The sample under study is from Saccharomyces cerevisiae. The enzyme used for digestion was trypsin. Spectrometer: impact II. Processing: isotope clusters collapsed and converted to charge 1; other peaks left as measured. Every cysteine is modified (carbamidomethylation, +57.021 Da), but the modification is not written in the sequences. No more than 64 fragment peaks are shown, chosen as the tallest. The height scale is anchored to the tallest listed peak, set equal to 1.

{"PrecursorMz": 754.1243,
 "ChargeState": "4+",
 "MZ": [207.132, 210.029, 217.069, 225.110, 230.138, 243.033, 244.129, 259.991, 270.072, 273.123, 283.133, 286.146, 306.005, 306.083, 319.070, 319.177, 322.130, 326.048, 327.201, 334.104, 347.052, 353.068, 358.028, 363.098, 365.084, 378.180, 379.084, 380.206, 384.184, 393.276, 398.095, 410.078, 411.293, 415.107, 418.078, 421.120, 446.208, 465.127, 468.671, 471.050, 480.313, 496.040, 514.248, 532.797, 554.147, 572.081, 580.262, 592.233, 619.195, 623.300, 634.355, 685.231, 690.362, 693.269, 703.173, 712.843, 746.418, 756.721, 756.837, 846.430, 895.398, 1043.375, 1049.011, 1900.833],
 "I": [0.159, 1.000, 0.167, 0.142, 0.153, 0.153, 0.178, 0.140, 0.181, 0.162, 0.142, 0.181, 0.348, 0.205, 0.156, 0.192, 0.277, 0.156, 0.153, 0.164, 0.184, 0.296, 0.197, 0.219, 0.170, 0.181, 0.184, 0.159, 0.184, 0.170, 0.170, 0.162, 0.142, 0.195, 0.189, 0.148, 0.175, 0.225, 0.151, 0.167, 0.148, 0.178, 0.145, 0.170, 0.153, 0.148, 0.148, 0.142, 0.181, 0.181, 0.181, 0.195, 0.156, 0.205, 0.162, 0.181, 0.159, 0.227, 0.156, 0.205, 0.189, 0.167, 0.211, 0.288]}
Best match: LADFAAAVSAGEEDELQDILSSLNIEHR
ID confidence: tentative, 60%
Peak assignments:
y18(2+): 1049.011
b9: 846.430